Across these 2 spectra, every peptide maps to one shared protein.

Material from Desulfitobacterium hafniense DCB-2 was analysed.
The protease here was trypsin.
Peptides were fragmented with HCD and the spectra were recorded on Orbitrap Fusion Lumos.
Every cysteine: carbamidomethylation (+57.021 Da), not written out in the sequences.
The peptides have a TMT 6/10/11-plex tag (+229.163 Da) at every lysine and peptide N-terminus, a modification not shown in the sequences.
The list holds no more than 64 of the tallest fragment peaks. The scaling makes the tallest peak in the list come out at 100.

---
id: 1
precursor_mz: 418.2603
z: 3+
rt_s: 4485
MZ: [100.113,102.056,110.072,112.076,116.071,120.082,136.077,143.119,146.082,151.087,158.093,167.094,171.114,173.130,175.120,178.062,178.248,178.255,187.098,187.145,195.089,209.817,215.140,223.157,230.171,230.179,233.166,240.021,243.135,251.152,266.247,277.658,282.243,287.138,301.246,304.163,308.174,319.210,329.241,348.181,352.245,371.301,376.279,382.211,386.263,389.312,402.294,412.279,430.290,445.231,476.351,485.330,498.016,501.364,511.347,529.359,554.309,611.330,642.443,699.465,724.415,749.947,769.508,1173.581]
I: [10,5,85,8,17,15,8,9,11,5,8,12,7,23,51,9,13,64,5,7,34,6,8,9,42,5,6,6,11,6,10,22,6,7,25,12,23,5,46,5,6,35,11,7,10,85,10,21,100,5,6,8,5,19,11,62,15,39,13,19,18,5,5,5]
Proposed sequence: VTVLGHLQ[+0.9840]R - 99%
Marked peaks:
immonium H 110.072
internal LG-CO 143.119
y1-NH3 158.093
internal GH-CO 167.094
internal LG 171.114
y1 175.120
internal GH 195.089
internal LQ[+0.9840]-CO 215.140
internal HL-CO 223.157
cleaved tag 230.171
internal LQ[+0.9840] 243.135
internal HL 251.152
y4++ 277.658
y2-NH3 287.138
a1 301.246
y2 304.163
internal LGH 308.174
b1 329.241
a2 402.294
b2-H2O 412.279
b2 430.290
a3 501.364
b3-H2O 511.347
b3 529.359
y4 554.309
y5 611.330
b4 642.443
b5 699.465
y6 724.415

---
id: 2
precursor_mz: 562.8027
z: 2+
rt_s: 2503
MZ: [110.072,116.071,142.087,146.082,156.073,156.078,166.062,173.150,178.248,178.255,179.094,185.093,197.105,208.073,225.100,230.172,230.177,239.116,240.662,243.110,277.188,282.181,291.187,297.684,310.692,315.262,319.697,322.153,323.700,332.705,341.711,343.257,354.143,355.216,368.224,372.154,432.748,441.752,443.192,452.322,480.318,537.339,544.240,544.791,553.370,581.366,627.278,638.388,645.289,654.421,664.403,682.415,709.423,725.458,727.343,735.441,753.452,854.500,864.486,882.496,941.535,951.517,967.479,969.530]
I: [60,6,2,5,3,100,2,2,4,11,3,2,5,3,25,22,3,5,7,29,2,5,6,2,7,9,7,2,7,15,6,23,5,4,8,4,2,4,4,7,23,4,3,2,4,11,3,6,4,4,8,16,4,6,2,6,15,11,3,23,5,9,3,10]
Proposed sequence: LHTTAESH - 99%
Marked peaks:
immonium H 110.072
y1 156.078
y2-H2O 225.100
cleaved tag 230.172
internal HT 239.116
y2 243.110
a1 315.262
b4-H2O++ 332.705
b4++ 341.711
b1 343.257
y3-H2O 354.143
b5-H2O++ 368.224
y3 372.154
b6-H2O++ 432.748
b6++ 441.752
y4 443.192
a2 452.322
b2 480.318
y5 544.240
a3 553.370
b3 581.366
y6-H2O 627.278
y6 645.289
a4 654.421
b4-H2O 664.403
b4 682.415
a5 725.458
b5-H2O 735.441
b5 753.452
a6 854.500
b6-H2O 864.486
b6 882.496
a7 941.535
b7-H2O 951.517
b7 969.530

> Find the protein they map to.
ATP-dependent 6-phosphofructokinase (pfkA, B8FUE2).

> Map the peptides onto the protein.
LHTTAESH (178-185), VTVLGHLQR (292-300).

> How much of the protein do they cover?
They cover 17 of 373 residues (5%).